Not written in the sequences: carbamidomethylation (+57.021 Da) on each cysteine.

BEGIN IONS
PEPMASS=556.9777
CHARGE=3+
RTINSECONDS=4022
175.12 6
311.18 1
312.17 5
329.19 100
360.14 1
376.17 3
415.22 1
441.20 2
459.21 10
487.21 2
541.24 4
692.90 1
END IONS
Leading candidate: GLDPGLELHHIVVNR (confidence 60%) / another sequence or form (confidence 40%)
Neutral mass: 1667.911 Da
Fragment matches:
  175.12 y(1)

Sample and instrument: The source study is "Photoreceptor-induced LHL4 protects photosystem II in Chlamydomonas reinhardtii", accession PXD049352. Source species: Chlamydomonas reinhardtii. The enzyme used for digestion was trypsin. Instrument for these spectra: Orbitrap Exploris 480.